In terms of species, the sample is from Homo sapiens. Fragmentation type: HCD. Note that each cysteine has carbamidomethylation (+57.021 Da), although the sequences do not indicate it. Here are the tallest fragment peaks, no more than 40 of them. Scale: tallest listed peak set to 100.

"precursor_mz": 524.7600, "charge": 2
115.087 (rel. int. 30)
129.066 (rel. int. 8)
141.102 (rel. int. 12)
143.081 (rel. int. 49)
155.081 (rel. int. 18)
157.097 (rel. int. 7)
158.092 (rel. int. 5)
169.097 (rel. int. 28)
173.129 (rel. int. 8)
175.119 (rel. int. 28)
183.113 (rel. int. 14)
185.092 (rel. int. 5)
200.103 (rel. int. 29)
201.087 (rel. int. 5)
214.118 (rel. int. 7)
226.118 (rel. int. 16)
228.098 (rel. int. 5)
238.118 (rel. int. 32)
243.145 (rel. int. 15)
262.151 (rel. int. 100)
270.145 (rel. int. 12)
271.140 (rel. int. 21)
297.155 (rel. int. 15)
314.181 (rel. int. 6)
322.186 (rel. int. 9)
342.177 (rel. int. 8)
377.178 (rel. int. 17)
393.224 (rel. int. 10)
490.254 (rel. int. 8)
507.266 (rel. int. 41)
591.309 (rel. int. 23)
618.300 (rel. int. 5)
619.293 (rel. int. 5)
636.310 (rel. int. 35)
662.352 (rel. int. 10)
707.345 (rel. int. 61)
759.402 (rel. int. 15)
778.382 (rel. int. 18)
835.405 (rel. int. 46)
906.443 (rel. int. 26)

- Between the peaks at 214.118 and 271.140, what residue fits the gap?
  Observed 57.022, residue mass 57.021, matched to glycine (G).

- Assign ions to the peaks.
  115.09 a2; 129.07 int(AG); 143.08 b2; 158.09 y1-NH3; 175.12 y1; 200.10 int(AAG); 201.09 int(AE); 214.12 b3; 243.15 a4; 271.14 b4; 314.18 a5; 322.19 y2; 342.18 b5; 393.22 y3; 507.27 y4; 618.30 y5-H2O; 636.31 y5; 707.35 y6; 778.38 y7; 835.41 y8; 906.44 y9

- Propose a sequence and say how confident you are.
  AAAGAAENAFR (prob. 99%)

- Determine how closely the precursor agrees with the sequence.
  Theoretical m/z = 524.7622, thus error = -4.1 ppm.

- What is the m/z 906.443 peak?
  Assignment for m/z 906.443: y9, i.e. the last 9 residues (AGAAENAFR), charge 1+.